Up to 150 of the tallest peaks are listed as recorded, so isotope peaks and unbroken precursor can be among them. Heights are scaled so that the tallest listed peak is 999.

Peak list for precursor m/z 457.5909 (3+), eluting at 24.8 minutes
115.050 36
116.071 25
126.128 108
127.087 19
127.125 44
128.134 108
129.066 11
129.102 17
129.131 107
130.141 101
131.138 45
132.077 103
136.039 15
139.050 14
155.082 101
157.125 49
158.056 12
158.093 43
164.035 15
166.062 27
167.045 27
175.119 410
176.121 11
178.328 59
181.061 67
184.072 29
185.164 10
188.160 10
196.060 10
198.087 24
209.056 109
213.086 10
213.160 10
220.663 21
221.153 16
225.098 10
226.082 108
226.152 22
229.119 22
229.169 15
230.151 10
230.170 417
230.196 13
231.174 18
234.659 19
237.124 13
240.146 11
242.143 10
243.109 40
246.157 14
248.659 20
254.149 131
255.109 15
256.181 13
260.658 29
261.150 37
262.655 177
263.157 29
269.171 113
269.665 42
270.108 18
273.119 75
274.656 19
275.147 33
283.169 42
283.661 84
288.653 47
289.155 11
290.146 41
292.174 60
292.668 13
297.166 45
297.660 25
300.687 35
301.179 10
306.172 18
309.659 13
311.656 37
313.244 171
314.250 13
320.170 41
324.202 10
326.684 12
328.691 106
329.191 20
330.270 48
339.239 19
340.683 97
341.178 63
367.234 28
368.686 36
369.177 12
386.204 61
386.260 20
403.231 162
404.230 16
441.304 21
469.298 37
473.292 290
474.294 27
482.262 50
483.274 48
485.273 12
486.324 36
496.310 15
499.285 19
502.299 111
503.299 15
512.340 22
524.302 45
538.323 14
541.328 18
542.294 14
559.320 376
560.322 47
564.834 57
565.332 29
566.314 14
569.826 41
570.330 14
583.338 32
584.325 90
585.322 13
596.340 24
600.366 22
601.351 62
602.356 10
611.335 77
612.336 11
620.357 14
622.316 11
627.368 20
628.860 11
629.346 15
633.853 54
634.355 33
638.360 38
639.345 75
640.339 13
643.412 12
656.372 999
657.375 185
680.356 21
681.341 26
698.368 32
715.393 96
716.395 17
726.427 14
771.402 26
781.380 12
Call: NQK[+229.1629]DPGVLDR - firm, 99%
Modifications: a TMT 6/10/11-plex tag on K3; Error: -0.6 ppm; Intensity explained: 63%; Cleavages seen: 9 of 9; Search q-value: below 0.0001; Order not shown by the fragments: none
Peak identities: 126.128: reporter ion, 127.087: PG-CO internal, 127.125: reporter ion, 128.134: reporter ion, 129.131: reporter ion, 130.141: reporter ion, 131.138: reporter ion, 155.082: PG internal, 158.093: y1-NH3, 175.119: y1, 176.121: y1 isotope, 185.164: VL-CO internal, 213.086: DP internal, 213.160: VL internal, 225.098: b2-H2O, 226.082: b2-NH3, 229.119: LD internal, 230.170: whole tag, 231.174: whole tag isotope, 243.109: b2, 254.149: PGV internal, 270.108: DPG internal, 273.119: y2-NH3, 290.146: y2, 292.174: b3-NH3 2+, 300.687: b3 2+, 328.691: y6 2+, 329.191: y6 2+ isotope, 367.234: PGVL internal, 369.177: DPGV internal, 386.204: y7 2+, 403.231: y3, 473.292: K[+229.1629]D internal, 474.294: K[+229.1629]D internal isotope, 482.262: PGVLD internal, 485.273: y4-NH3, 486.324: QK[+229.1629] internal, 502.299: y4, 503.299: y4 isotope, 542.294: y5-NH3, 559.320: y5, 560.322: y5 isotope, 564.834: y8 2+, 565.332: y8 2+ isotope, 583.338: b3-NH3, 600.366: b3, 601.351: QK[+229.1629]D internal, 602.356: QK[+229.1629]D internal isotope, 627.368: K[+229.1629]DPG internal, 628.860: y9 2+, 638.360: y6-H2O, 639.345: y6-NH3, 656.372: y6, 657.375: y6 isotope, 698.368: b4-NH3, 715.393: b4, 716.395: b4 isotope, 771.402: y7

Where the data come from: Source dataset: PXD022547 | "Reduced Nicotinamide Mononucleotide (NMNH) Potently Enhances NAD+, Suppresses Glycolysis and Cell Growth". Derived from Homo sapiens. Experimental condition: material: cultured cells. The proteins had been digested by trypsin. Note that the data were acquired on Orbitrap Fusion Lumos with HCD fragmentation.